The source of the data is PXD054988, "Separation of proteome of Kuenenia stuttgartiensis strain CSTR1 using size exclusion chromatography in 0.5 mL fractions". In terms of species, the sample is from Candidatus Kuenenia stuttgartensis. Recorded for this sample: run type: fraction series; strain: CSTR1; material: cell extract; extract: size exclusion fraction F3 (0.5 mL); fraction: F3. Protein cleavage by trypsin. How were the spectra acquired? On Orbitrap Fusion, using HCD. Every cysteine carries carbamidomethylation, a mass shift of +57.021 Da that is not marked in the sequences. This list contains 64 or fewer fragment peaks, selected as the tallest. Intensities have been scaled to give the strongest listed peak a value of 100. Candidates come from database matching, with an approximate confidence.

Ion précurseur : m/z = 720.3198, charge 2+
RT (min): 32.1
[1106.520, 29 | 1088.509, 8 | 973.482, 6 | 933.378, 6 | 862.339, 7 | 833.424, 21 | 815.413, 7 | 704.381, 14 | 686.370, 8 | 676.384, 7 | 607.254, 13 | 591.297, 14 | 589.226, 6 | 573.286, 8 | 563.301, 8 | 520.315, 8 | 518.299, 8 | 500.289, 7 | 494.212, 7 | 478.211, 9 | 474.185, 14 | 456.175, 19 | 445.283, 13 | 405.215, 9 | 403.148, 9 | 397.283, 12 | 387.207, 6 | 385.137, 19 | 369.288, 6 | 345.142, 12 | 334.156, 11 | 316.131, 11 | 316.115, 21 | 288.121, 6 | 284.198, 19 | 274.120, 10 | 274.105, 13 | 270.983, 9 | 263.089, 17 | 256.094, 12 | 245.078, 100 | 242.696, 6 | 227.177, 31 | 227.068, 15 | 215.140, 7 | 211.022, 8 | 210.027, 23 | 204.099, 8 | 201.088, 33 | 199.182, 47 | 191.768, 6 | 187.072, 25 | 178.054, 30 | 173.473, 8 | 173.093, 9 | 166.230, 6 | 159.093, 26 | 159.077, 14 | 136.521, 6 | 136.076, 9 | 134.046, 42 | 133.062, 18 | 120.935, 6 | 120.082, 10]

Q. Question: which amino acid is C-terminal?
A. D, that is, aspartate.

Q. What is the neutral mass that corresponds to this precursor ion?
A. 1438.625 Da; that is (m/z − 1.00728) times 2.

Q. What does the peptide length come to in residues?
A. 13 amino acid residues.

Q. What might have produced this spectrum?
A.
#1 LIGSFWEGTDAED, probability 0.99

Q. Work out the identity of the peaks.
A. 120.082 (Imm-F); 134.046 (y1); 159.077 (internal GT); 159.093 (Imm-W); 173.093 (internal AE-CO); 187.072 (internal EG); 199.182 (a2); 201.088 (internal AE); 227.177 (b2); 245.078 (y2-H2O); 256.094 (internal GTD-H2O); 263.089 (y2); 274.105 (internal GTD); 284.198 (b3); 288.121 (internal EGT); 316.115 (y3-H2O); 316.131 (internal WE); 334.156 (internal FW); 345.142 (internal GTDA); 403.148 (internal EGTD); 405.215 (internal IGSF); 478.211 (internal GSFW); 500.289 (b5-H2O); 518.299 (b5); 676.384 (a6); 686.370 (b6-H2O); 704.381 (b6); 815.413 (b7-H2O); 833.424 (b7); 973.482 (b9-H2O); 1088.509 (b10-H2O); 1106.520 (b10)